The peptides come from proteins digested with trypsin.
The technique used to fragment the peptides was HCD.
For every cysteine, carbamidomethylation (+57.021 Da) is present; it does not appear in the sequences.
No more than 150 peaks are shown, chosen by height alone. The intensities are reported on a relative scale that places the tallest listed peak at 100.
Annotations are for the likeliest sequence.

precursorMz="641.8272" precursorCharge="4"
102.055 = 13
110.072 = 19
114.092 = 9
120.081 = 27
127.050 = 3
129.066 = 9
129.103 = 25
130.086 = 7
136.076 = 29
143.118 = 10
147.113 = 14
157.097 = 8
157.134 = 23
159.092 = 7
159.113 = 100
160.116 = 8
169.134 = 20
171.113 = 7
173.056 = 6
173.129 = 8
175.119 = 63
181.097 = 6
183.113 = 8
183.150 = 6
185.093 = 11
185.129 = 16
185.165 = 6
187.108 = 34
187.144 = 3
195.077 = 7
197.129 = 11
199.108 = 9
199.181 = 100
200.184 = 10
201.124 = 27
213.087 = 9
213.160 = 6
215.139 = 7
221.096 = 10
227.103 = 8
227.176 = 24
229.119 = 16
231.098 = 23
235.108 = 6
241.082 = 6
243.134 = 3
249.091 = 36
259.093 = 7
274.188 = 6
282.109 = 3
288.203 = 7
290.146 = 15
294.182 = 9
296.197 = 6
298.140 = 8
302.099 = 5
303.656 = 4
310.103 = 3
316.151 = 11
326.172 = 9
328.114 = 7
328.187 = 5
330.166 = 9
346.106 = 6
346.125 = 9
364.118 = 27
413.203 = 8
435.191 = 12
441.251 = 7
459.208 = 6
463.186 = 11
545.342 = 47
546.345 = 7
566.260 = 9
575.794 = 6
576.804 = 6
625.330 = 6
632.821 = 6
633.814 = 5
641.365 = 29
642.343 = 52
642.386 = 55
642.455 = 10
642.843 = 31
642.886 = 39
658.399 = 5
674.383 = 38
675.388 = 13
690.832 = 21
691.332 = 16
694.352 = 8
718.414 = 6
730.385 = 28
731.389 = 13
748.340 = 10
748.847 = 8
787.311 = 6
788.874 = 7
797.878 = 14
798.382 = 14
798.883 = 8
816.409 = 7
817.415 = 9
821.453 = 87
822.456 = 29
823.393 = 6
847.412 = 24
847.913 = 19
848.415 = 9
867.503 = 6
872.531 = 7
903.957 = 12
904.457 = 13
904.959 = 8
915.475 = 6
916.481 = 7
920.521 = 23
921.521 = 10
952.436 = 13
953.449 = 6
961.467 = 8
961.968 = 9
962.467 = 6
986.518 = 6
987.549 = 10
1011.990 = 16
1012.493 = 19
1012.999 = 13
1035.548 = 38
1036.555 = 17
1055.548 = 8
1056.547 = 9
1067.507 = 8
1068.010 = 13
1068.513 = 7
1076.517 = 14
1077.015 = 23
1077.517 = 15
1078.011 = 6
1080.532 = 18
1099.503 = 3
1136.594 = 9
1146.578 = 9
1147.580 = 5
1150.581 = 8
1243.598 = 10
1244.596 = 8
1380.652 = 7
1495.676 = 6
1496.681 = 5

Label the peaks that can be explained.
y1+ +R: 175.119
y2+ +D: 290.146
y4+ +FE: 566.260
y5+ +K: 694.352
y6+ +E: 823.393
y7+ +E: 952.436
y8+ +K: 1080.532
y9+ +Y: 1243.598
y10+ +H: 1380.652
y10++: 690.832
y11+ +D: 1495.676
y11++: 748.340
y12++ +V: 797.878
y13++ +V: 847.412
y14++ +I: 903.957
y15++ +D: 961.467
y16++ +T: 1011.990
y17++ +E: 1076.517
b2+ +LI: 227.176
y12-H2O++: 788.874
y17-H2O++: 1067.507
y17-NH3++: 1068.010
b3-H2O+: 296.197
a2+: 199.181
internal-SVE-H2O: 298.140
internal-SVE: 316.151
internal-ETD-H2O: 328.114
internal-DIV: 328.187
internal-VET: 330.166
internal-ETD: 346.125
internal-ETDI: 459.208
Imm-E: 102.055
Imm-H: 110.072
Imm-F: 120.081
Imm-Y: 136.076
a2+ 13C: 200.184
y10++ 13C: 691.332
y11++ 13C: 748.847
y12++ 13C: 798.382
y12++ 13C2: 798.883
y13++ 13C: 847.913
y13++ 13C2: 848.415
y14++ 13C: 904.457
y14++ 13C2: 904.959
y15++ 13C: 961.968
y15++ 13C2: 962.467
y16++ 13C: 1012.493
y16++ 13C2: 1012.999
y17-NH3++ 13C: 1068.513
y17++ 13C: 1077.015
y17++ 13C2: 1077.517
y17++ 13C3: 1078.011
y9+ 13C: 1244.596
y11+ 13C: 1496.681

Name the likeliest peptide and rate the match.
LISVETDIVVDHYKEEKFEDR (very high)

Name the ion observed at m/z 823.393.
The ion y6+ accounts for m/z 823.393: the last 6 residues (EKFEDR), charge 1+.

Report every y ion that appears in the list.
y1, y2, y4, y5, y6, y7, y8, y9, y10, y11, y12, y13, y14, y15, y16 and y17.